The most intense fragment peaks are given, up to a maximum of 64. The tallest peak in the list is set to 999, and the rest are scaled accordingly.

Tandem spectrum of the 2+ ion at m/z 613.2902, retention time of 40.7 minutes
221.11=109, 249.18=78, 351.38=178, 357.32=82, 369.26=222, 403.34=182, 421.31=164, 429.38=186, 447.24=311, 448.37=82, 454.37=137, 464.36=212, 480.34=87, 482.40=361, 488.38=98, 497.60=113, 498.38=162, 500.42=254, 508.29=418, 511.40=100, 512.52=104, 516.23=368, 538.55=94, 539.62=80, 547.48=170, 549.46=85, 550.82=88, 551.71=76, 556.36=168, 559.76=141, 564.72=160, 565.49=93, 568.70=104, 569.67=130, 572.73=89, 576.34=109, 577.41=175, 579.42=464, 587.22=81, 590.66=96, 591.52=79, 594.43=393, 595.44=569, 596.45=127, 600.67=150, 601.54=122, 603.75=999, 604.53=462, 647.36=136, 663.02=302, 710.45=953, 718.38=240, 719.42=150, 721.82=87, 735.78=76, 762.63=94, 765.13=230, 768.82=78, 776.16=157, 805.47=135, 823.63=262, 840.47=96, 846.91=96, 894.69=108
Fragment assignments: 421.31 y3 +FVR; 508.29 y4 +S; 579.42 y5 +A; 710.45 y6 +M; 823.63 y7 +I; 894.69 y8 +A; 512.52 y9(2+) +E; 516.23 b5; 647.36 b6 +M; 718.38 b7 +A; 498.38 b5-H2O; 403.34 y3-H2O or b4; 805.47 b8 or y7-H2O
Match: SDEAIMASFVR
Reliability: highly likely, 90%
Mass error: -12.3 ppm | Protein match: Surfactin synthase subunit 1 (srfAA, P27206) | Position in protein: 1147-1157 | Stretches of unproven order: S1-D2, F9-R11

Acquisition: Sampled organism(s): Bacillus subtilis subsp. subtilis str. 168. Recorded for this sample: strain: 168 trp+; material: cells (intracellular proteins); extract: Arg-C digest; method: LTQ Orbitrap Elite, CID. MS2 fragmentation method: CID. Low-resolution MS/MS; allow 0.5 m/z on fragment masses.